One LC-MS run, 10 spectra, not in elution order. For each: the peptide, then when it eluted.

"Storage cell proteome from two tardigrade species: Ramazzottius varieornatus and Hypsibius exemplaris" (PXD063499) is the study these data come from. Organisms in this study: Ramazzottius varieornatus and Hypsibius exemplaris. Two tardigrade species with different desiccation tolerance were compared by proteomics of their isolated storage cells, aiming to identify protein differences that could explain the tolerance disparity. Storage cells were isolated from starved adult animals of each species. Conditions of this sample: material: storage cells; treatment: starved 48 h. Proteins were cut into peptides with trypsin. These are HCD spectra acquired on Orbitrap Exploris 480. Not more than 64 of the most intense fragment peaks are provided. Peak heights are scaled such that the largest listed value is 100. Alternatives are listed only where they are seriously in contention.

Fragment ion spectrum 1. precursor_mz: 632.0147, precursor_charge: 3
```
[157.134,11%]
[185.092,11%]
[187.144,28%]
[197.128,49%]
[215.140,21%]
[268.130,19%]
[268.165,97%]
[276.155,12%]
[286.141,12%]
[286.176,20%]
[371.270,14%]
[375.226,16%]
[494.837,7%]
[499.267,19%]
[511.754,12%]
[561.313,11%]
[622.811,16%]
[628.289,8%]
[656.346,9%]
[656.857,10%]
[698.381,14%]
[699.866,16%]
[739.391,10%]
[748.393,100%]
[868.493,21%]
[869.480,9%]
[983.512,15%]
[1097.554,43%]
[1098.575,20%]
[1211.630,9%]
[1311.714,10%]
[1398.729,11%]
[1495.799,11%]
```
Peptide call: LTALPSTINDGIHSVVEK [confident, 99%]
Matched peaks: 276.155 = y2; 375.226 = y3; 561.313 = y5; 698.381 = y6; 868.493 = y8; 983.512 = y9; 1097.554 = y10; 1311.714 = y12; 656.346 = y12++; 1398.729 = y13; 699.866 = y13++; 1495.799 = y14; 748.393 = y14++; 215.140 = b2; 286.176 = b3; 739.391 = y14-H2O++; 197.128 = b2-H2O; 268.165 = b3-H2O; 187.144 = a2; 185.092 = PS internal; 268.130 = PST-H2O internal; 286.141 = PST internal
Recorded at 79.3 min

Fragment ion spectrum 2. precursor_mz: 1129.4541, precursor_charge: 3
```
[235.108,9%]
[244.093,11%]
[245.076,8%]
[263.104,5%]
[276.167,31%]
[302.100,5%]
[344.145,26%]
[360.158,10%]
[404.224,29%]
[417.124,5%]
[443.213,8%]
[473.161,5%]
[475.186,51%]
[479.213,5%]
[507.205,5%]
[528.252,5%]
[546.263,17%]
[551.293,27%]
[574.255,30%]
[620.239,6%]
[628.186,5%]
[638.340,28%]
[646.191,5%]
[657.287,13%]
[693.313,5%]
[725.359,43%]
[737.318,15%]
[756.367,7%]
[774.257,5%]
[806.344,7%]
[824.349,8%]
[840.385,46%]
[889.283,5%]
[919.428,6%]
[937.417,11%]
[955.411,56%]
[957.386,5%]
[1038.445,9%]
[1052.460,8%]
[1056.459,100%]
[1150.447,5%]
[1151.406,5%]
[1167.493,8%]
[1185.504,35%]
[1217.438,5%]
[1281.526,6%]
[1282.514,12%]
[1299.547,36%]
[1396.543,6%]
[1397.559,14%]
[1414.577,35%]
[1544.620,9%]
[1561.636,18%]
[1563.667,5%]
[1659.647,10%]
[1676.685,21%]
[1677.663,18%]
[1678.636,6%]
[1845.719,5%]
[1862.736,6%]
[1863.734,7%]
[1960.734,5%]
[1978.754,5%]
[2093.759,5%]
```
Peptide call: MVEDVYSLDQNDDGEDFDNETDDSSFQTR [confident, 99%]
Matched peaks: 276.167 = y2; 404.224 = y3; 551.293 = y4; 725.359 = y6; 840.385 = y7; 955.411 = y8; 1056.459 = y9; 1185.504 = y10; 1299.547 = y11; 1414.577 = y12; 1561.636 = y13; 1862.736 = y16; 360.158 = b3; 475.186 = b4; 574.255 = b5; 737.318 = b6; 824.349 = b7; 1052.460 = b9; 1038.445 = y9-H2O; 1167.493 = y10-H2O; 1281.526 = y11-H2O; 1282.514 = y11-NH3; 1544.620 = y13-NH3; 1659.647 = y14-NH3; 1845.719 = y16-NH3; 1960.734 = y17-NH3; 806.344 = b7-H2O; 919.428 = b8-H2O; 546.263 = a5; 235.108 = SF internal; 244.093 = DQ internal; 245.076 = ED internal; 263.104 = DF internal; 302.100 = DGE internal; 344.145 = VED internal; 417.124 = DDGE internal; 443.213 = VEDV internal; 473.161 = DQND internal; 479.213 = YSLD internal; 507.205 = EDVY internal; 1863.734 = y16 isotope
Recorded at 97.9 min

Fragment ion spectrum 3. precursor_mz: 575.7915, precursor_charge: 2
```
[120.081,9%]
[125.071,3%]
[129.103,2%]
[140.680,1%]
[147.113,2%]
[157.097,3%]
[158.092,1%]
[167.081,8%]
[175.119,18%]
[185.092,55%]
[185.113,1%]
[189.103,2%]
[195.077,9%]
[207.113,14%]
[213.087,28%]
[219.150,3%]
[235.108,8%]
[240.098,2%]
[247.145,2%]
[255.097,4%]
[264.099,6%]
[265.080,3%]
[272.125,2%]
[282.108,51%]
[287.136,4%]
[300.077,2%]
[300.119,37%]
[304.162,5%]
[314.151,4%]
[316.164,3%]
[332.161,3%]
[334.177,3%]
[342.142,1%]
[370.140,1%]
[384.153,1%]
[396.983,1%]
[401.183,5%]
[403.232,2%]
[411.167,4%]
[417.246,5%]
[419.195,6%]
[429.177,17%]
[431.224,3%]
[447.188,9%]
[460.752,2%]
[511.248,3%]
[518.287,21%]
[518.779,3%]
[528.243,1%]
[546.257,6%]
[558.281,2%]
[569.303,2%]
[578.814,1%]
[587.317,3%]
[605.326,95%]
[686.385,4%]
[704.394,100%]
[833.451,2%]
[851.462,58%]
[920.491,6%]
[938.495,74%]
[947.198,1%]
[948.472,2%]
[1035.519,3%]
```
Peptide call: DPSFVSTIER [confident, 99%]
Matched peaks: 175.119 = y1; 304.162 = y2; 417.246 = y3; 605.326 = y5; 704.394 = y6; 851.462 = y7; 938.495 = y8; 213.087 = b2; 300.119 = b3; 447.188 = b4; 546.257 = b5; 158.092 = y1-NH3; 287.136 = y2-NH3; 587.317 = y5-H2O; 686.385 = y6-H2O; 833.451 = y7-H2O; 920.491 = y8-H2O; 195.077 = b2-H2O; 282.108 = b3-H2O; 429.177 = b4-H2O; 528.243 = b5-H2O; 185.092 = a2; 272.125 = a3; 419.195 = a4; 207.113 = SF-CO internal; 219.150 = FV-CO internal; 235.108 = SF internal; 247.145 = FV internal; 314.151 = PSF-H2O internal; 316.164 = SFV-H2O internal; 332.161 = PSF internal; 334.177 = SFV internal; 120.081 = immonium F
Recorded at 73.0 min

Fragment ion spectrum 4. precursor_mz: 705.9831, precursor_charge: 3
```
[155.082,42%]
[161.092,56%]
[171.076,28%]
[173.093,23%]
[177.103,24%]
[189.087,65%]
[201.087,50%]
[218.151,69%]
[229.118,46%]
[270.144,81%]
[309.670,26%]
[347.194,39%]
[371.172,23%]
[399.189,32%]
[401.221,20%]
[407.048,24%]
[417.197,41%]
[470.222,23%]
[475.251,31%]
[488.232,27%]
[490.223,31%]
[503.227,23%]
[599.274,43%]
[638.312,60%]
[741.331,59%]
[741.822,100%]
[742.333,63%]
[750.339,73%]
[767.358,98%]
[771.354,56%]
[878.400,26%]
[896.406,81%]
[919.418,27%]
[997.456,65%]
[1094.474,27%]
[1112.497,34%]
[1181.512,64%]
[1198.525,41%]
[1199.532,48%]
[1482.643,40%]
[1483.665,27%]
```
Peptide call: TSVEAEPGFSNTEEYQEAK [confident, 99%]
Matched peaks: 218.151 = y2; 347.194 = y3; 475.251 = y4; 638.312 = y5; 767.358 = y6; 896.406 = y7; 997.456 = y8; 1198.525 = y10; 750.339 = y13++; 189.087 = b2; 417.197 = b4; 488.232 = b5; 771.354 = b8; 878.400 = y7-H2O; 490.223 = y8-H2O++; 1094.474 = y9-NH3; 1482.643 = y13-NH3; 741.331 = y13-H2O++; 741.822 = y13-NH3++; 171.076 = b2-H2O; 270.144 = b3-H2O; 399.189 = b4-H2O; 470.222 = b5-H2O; 599.274 = b6-H2O; 161.092 = a2; 155.082 = PG internal; 173.093 = EA-CO internal; 201.087 = EA internal; 229.118 = VE internal; 503.227 = PGFSN internal; 1199.532 = y10 isotope
Recorded at 61.4 min

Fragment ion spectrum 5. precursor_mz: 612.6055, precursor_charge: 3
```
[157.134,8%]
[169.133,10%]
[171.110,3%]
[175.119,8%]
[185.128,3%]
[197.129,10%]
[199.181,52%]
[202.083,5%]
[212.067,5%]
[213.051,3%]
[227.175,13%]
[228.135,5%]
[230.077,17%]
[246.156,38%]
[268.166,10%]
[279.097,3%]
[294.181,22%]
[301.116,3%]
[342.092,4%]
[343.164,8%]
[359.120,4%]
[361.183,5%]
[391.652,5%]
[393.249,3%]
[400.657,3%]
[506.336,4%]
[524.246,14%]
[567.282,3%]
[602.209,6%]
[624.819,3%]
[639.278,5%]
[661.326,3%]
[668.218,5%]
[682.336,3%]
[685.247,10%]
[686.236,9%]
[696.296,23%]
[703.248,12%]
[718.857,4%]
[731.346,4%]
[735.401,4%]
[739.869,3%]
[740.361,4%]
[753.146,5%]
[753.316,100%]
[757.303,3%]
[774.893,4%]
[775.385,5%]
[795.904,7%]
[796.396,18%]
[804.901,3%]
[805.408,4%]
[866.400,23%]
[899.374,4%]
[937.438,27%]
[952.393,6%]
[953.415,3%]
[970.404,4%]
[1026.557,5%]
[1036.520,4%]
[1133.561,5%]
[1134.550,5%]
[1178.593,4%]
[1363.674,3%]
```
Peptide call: DNEDGATPVALGGDYDAR [confident, 99%]
Matched peaks: 175.119 = y1; 246.156 = y2; 361.183 = y3; 524.246 = y4; 639.278 = y5; 696.296 = y6; 753.316 = y7; 866.400 = y8; 937.438 = y9; 1133.561 = y11; 567.282 = y11++; 230.077 = b2; 359.120 = b3; 602.209 = b6; 703.248 = b7; 899.374 = b9; 970.404 = b10; 212.067 = b2-H2O; 213.051 = b2-NH3; 342.092 = b3-NH3; 685.247 = b7-H2O; 952.393 = b10-H2O; 202.083 = a2; 157.134 = AL-CO internal; 169.133 = PV-CO internal; 185.128 = AL internal; 197.129 = PV internal; 228.135 = LGG internal; 268.166 = PVA internal; 279.097 = DY internal; 343.164 = LGGD internal
Recorded at 72.3 min

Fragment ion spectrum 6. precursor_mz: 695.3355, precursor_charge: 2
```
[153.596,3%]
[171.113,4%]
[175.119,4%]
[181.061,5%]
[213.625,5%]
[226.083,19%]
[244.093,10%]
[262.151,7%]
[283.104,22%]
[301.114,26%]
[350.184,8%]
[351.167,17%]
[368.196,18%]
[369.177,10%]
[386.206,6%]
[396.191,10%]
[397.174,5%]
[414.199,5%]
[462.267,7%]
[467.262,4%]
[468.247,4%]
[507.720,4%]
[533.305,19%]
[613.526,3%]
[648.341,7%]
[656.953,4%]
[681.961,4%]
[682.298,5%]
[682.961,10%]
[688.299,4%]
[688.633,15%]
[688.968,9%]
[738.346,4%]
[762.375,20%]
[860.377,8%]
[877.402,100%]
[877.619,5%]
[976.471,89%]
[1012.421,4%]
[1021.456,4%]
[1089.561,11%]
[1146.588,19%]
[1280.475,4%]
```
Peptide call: ENGLVDNDASISR [confident, 99%]
Matched peaks: 175.119 = y1; 262.151 = y2; 462.267 = y4; 533.305 = y5; 762.375 = y7; 877.402 = y8; 976.471 = y9; 1089.561 = y10; 244.093 = b2; 301.114 = b3; 414.199 = b4; 860.377 = y8-NH3; 226.083 = b2-H2O; 283.104 = b3-H2O; 396.191 = b4-H2O; 397.174 = b4-NH3; 386.206 = a4; 171.113 = GL internal
Recorded at 50.1 min

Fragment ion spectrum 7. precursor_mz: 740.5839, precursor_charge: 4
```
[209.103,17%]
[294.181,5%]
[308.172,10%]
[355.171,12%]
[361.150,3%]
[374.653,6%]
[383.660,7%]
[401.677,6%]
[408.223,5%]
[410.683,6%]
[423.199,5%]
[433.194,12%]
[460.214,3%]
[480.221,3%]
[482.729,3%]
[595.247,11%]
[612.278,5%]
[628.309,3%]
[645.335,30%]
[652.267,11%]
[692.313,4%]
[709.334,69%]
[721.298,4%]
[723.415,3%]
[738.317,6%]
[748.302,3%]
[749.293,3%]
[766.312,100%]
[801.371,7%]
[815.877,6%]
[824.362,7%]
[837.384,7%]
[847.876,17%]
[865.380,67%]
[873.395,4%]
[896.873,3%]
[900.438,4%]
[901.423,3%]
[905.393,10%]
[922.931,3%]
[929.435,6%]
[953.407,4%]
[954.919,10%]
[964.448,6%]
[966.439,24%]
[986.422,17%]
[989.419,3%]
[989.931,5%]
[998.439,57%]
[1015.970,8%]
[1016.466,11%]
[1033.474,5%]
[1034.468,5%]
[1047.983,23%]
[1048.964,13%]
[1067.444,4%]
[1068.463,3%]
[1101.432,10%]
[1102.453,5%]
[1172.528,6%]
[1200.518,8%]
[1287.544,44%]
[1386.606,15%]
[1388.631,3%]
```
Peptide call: AHVDGDGNVVSVDVREDQGGEDPGM(+15.99)NFK [confident, 99%]
Matched peaks: 294.181 = y2; 408.223 = y3; 612.278 = y5; 709.334 = y6; 355.171 = y6++; 824.362 = y7; 953.407 = y8; 1067.444 = y10; 847.876 = y15++; 905.393 = y16++; 954.919 = y17++; 998.439 = y18++; 1047.983 = y19++; 209.103 = b2; 308.172 = b3; 423.199 = b4; 480.221 = b5; 595.247 = b6; 652.267 = b7; 766.312 = b8; 383.660 = b8++; 865.380 = b9; 433.194 = b9++; 964.448 = b10; 482.729 = b10++; 645.335 = y6-CH4SO; 692.313 = y6-NH3; 815.877 = y15-CH4SO++; 873.395 = y16-CH4SO++; 896.873 = y16-NH3++; 989.931 = y18-NH3++; 1015.970 = y19-CH4SO++; 748.302 = b8-H2O; 374.653 = b8-H2O++; 1033.474 = b11-H2O; 966.439 = b19-H2O++; 738.317 = a8; 837.384 = a9; 1016.466 = y19-CH4SO++ isotope
Recorded at 59.5 min

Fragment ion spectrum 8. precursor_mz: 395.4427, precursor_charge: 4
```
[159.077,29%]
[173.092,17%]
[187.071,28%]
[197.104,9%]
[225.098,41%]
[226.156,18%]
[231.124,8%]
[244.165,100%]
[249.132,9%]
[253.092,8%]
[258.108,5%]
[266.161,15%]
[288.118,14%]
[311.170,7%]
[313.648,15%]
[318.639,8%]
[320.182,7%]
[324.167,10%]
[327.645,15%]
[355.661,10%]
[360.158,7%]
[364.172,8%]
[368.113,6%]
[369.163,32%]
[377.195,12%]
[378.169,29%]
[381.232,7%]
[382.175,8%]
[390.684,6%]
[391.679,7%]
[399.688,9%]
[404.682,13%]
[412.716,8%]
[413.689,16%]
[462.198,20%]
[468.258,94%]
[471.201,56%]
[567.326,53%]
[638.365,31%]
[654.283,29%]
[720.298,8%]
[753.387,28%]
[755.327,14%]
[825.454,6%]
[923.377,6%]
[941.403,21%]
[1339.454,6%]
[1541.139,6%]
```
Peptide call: KHDSGETADAVSHPK [confident, 99%]
Matched peaks: 244.165 = y2; 468.258 = y4; 567.326 = y5; 638.365 = y6; 753.387 = y7; 377.195 = y7++; 412.716 = y8++; 266.161 = b2; 654.283 = b6; 327.645 = b6++; 755.327 = b7; 378.169 = b7++; 413.689 = b8++; 941.403 = b9; 471.201 = b9++; 226.156 = y2-H2O; 311.170 = y6-NH3++; 249.132 = b2-NH3; 318.639 = b6-H2O++; 369.163 = b7-H2O++; 404.682 = b8-H2O++; 923.377 = b9-H2O; 462.198 = b9-H2O++; 159.077 = GE-CO internal; 173.092 = TA internal; 187.071 = GE internal; 197.104 = SH-CO internal; 225.098 = SH internal; 253.092 = HD internal; 258.108 = ADA internal; 288.118 = GET internal; 324.167 = VSH internal
Recorded at 11.1 min

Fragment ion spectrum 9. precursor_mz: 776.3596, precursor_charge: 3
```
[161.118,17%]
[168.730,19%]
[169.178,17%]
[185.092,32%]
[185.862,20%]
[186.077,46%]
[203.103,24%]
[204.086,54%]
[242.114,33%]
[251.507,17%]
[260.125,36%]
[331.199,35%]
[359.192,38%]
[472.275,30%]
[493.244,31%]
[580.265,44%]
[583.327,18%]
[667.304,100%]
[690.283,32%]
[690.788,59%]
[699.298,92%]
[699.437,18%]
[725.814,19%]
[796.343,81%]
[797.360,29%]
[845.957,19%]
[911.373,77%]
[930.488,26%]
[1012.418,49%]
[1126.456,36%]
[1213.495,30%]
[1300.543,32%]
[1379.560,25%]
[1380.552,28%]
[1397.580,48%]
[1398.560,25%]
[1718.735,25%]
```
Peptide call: TTGVIQTTGAPSSNTDESSSSGSR [confident, 99%]
Matched peaks: 493.244 = y5; 580.265 = y6; 667.304 = y7; 796.343 = y8; 911.373 = y9; 1012.418 = y10; 1126.456 = y11; 1213.495 = y12; 1300.543 = y13; 1397.580 = y14; 699.298 = y14++; 203.103 = b2; 260.125 = b3; 359.192 = b4; 472.275 = b5; 930.488 = b10; 1379.560 = y14-H2O; 1380.552 = y14-NH3; 690.283 = y14-H2O++; 690.788 = y14-NH3++; 725.814 = y15-H2O++; 185.092 = b2-H2O; 242.114 = b3-H2O; 331.199 = a4
Recorded at 42.2 min

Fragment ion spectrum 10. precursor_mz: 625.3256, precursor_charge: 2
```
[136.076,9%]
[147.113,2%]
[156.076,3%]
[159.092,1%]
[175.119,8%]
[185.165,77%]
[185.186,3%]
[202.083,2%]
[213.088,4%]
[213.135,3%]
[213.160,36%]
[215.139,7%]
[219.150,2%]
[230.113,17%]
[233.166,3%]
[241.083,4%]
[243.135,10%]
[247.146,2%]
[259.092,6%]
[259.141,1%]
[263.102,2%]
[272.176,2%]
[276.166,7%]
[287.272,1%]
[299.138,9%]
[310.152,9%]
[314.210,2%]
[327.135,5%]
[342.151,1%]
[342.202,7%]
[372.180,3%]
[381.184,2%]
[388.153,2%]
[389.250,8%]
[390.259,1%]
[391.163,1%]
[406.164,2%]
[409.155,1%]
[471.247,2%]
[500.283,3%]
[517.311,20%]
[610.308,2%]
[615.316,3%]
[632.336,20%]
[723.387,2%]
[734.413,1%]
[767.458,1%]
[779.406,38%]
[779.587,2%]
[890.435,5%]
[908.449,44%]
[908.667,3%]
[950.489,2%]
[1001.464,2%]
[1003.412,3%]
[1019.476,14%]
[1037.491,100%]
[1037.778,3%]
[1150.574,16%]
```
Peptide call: VLEEFDQLTR [confident, 99%]
Matched peaks: 175.119 = y1; 276.166 = y2; 389.250 = y3; 517.311 = y4; 632.336 = y5; 779.406 = y6; 908.449 = y7; 1037.491 = y8; 1150.574 = y9; 213.160 = b2; 342.202 = b3; 471.247 = b4; 259.141 = y2-NH3; 500.283 = y4-NH3; 615.316 = y5-NH3; 890.435 = y7-H2O; 1019.476 = y8-H2O; 185.165 = a2; 314.210 = a3; 215.139 = LT internal; 241.083 = EE-H2O internal; 243.135 = LE internal; 259.092 = EE internal; 263.102 = FD internal; 372.180 = LEE internal; 388.153 = EEF-H2O internal; 391.163 = FDQ internal; 406.164 = EEF internal
Recorded at 80.8 min